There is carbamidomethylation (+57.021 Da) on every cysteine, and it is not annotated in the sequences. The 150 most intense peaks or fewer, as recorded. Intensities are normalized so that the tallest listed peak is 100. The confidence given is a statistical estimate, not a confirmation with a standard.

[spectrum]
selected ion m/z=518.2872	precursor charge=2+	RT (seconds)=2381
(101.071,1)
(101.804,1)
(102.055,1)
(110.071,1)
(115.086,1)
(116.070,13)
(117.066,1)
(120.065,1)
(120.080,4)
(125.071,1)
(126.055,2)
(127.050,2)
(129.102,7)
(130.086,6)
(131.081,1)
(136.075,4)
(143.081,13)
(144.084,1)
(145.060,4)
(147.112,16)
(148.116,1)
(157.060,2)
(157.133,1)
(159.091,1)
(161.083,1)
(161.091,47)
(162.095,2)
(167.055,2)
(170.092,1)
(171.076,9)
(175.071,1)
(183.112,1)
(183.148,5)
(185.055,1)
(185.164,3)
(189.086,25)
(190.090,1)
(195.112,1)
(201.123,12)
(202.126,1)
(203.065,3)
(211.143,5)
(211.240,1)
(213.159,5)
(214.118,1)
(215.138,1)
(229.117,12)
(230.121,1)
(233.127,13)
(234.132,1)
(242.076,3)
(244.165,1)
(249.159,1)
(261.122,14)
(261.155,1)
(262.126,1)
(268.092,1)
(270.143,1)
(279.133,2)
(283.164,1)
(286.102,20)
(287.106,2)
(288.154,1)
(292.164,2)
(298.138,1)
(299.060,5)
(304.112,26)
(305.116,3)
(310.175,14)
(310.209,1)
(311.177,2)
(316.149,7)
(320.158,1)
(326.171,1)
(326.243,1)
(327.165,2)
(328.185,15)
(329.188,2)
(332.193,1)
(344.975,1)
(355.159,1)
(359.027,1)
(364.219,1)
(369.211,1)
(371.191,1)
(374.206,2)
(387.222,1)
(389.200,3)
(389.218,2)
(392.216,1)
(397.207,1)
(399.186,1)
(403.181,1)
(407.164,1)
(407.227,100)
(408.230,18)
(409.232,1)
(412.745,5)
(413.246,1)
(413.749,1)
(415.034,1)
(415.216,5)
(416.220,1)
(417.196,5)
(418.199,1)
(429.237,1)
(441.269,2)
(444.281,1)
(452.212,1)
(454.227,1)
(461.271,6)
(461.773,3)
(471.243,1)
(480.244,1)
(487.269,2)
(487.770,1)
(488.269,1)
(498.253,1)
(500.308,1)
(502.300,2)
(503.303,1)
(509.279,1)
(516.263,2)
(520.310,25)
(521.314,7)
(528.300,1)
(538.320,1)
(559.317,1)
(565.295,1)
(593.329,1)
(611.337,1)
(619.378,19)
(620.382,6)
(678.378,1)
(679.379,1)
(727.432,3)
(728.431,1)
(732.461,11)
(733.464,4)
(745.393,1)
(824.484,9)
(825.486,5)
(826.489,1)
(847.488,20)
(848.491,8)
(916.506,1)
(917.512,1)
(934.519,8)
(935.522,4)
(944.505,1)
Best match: TSDIVLPYK [99%]
Modifications: none
Elemental formula: C48H78N10O15
Calculated monoisotopic mass: 1034.5648 Da
Precursor mass error: -4.8 ppm
Intensity explained: 81%
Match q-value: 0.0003
Protein match: DELTA-actitoxin-Aeq1c (LOC116288142, A0A6P8H2W4)
Neutral mass: 1034.560 Da
Termini: one end was not made by the enzyme
Order not fixed by the main ion series: none
Assigned peaks: y(1)-H2O 129.102 | y(1)-NH3 130.086 | imm Y 136.075 | y(1) 147.112 | y(1)+i 148.116 | a(2) 161.091 | a(2)+i 162.095 | b(2)-H2O 171.076 | int SD-CO 175.071 | int LP-CO 183.148 | int SD-H2O 185.055 | int IV-CO 185.164 | b(2) 189.086 | b(2)+i 190.090 | int DI-CO 201.123 | int DI-CO+i 202.126 | int SD 203.065 | int LP 211.143 | int IV 213.159 | int DI 229.117 | int DI+i 230.121 | int PY-CO 233.127 | int PY-CO+i 234.132 | int PY 261.122 | int PY+i 262.126 | b(3)-H2O 286.102 | b(3)-H2O+i 287.106 | y(2)-H2O 292.164 | int SDI-H2O 298.138 | b(3) 304.112 | b(3)+i 305.116 | y(2) 310.175 | int VLP 310.209 | y(2)+i 311.177 | int SDI 316.149 | int IVL 326.243 | int DIV 328.185 | int DIV+i 329.188 | int LPY 374.206 | a(4) 389.200 | y(3)-H2O 389.218 | b(4)-H2O 399.186 | y(3) 407.227 | y(3)+i 408.230 | y(3)+2i 409.232 | int SDIV 415.216 | int SDIV+i 416.220 | b(4) 417.196 | b(4)+i 418.199 | int DIVL 441.269 | a(5) 488.269 | b(5)-H2O 498.253 | y(4)-H2O 502.300 | y(4)-H2O+i 503.303 | prec-H2O^2 509.279 | b(5) 516.263 | y(4) 520.310 | y(4)+i 521.314 | b(6)-H2O 611.337 | y(5) 619.378 | y(5)+i 620.382 | y(6) 732.461 | y(6)+i 733.464 | y(7) 847.488 | y(7)+i 848.491 | y(8)-H2O 916.506 | y(8)-H2O+i 917.512 | y(8) 934.519 | y(8)+i 935.522

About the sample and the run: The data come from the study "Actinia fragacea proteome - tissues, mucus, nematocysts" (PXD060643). The material is from Actinia fragacea. Protein cleavage by trypsin. Fragment spectra were generated by HCD and measured on Q Exactive HF.